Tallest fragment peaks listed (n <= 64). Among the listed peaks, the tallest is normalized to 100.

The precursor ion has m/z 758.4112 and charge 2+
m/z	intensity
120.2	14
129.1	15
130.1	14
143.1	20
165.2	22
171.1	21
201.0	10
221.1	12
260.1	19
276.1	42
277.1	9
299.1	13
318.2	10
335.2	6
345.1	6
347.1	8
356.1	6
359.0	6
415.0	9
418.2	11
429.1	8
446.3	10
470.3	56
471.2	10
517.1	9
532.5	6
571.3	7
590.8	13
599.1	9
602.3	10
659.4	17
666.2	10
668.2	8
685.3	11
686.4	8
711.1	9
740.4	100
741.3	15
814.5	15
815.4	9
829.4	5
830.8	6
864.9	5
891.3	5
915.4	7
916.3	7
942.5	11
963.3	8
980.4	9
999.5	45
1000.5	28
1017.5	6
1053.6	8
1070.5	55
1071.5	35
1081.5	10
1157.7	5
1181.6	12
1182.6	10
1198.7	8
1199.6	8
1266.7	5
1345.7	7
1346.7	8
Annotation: immonium F 120.2; y1-H2O 129.1; a2 143.1; b2 171.1; y2 260.1; b3 318.2; y3-NH3 356.1; a4 418.2; b4-NH3 429.1; b4 446.3; y4 470.3; y4 13C 471.2; b5 517.1; y5 571.3; y11-H2O++ 590.8; y6-NH3 668.2; y6 685.3; y7 814.5; y7 13C 815.4; y8 942.5; y9 999.5; y9 13C 1000.5; y10-NH3 1053.6; y10 1070.5; y10 13C 1071.5; y11-NH3 1181.6; y11-NH3 13C 1182.6; y11 1198.7; y11 13C 1199.6; y12 1345.7
Best candidate: AVFQAGQENTPILK - secure
Modifications: none; Calculated monoisotopic mass: 1514.8093 Da; Precursor mass error: -1.0 ppm; Share of listed intensity explained: 54%; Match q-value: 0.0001; Precursor neutral mass: 1514.808 Da; Order taken from the database: A1-V2, P11-I12, L13-K14

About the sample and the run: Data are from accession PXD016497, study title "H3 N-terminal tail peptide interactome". Organism(s): Xenopus laevis. The sample: material: egg extract; extract: biotinylated H3.3 N-terminal tail peptide pull-down, streptavidin beads. The protease here was trypsin. These are HCD spectra acquired on Orbitrap Fusion. Expect fragment mass errors of up to 0.5 m/z.